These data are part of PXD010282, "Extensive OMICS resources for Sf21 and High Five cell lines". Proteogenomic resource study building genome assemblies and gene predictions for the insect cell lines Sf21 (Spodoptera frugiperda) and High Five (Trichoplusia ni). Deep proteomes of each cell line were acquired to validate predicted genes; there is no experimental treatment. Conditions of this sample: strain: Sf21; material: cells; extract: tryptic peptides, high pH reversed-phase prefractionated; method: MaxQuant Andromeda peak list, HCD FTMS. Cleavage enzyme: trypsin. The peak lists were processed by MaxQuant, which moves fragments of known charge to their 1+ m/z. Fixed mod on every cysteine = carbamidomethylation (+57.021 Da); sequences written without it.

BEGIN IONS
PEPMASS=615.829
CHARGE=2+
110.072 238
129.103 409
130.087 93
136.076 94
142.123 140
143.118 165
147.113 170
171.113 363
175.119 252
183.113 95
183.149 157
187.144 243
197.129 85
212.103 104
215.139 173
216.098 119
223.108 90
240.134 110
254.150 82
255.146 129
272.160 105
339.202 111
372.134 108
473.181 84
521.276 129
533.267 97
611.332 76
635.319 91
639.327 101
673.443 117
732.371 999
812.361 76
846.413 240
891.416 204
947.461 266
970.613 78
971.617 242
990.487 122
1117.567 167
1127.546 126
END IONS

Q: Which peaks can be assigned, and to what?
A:
y(1) +K 147.113
y(4) +CTL 521.276
y(5) +N 635.319
y(6) +P 732.371
y(7) +N 846.413
y(8) +T 947.461
y(10) +GL 1117.567
b(2) +IG 171.113
y(1)-H2O 129.103
y(1)-NH3 130.087
a(2) 143.118
GLT-H2O internal 254.150
GLT internal 272.160
PNC internal 372.134
PNCT internal 473.181

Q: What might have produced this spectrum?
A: IGLTNPNCTLK
Reliability: 99%

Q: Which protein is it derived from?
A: Large ribosomal subunit protein mL53 (LOC118278556, A0A9R0DHM5, Spodoptera frugiperda), residues 60 to 70 (not unique: other genes encoding it, 1).

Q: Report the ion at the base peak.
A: m/z 732.371: y(6), the last 6 residues (PNCTLK), charge 1+.

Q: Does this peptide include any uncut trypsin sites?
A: Missed sites: 0.

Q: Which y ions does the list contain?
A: y1, y4, y5, y6, y7, y8 and y10.